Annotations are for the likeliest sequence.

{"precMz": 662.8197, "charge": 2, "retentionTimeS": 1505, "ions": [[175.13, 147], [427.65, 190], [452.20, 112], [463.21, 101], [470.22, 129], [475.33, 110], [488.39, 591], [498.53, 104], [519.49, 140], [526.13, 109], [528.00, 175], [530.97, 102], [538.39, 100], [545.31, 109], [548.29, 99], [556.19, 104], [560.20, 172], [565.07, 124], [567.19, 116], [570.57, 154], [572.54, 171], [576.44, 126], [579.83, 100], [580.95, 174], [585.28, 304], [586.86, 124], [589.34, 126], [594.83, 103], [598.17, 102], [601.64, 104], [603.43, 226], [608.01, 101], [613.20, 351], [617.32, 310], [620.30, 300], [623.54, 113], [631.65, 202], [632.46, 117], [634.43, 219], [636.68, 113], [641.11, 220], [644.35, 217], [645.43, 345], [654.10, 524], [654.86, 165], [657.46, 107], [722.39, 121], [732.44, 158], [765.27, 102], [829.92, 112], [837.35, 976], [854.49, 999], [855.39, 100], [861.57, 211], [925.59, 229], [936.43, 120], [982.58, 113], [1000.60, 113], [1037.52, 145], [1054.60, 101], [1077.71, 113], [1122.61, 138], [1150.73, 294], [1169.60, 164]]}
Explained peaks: y(1) +R 175.13, y(4) +VTL 488.39, y(5) +D 603.43, y(6) +E 732.44, y(7) +E 861.57, y(9)^2 +C(cam)R 589.34, b(5) 722.39, b(6) +D 837.35, b(7) +V 936.43, b(8) +T 1037.52, b(9) +L 1150.73, y(8)-NH3 1000.60, a(9) 1122.61, precursor-H2O^2 654.10
Candidate sequences:
1) FC(cam)REEDVTLR: confident, 99%
Mods: carbamidomethylation on C2; Elemental formula: C55H89N17O19S; Calculated mass: 1323.6241 Da; Backbone bonds with an ion: 8 of 9; Observed mass: 1323.625 Da

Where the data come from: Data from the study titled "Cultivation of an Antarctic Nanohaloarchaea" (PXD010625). The sample: run type: fraction series; organism: Candidatus Nanohaloarchaeum antarcticus with Halorubrum lacusprofundi (enrichment co-culture); material: cells (whole cell protein extract); extract: SDS-PAGE gel slice, in-gel trypsin digest; fraction: gel slice 175-315 kDa. Peptides were produced with trypsin as the protease. Acquired on Orbitrap Fusion Lumos. Fragment masses are of low resolution, good to about 0.5 m/z.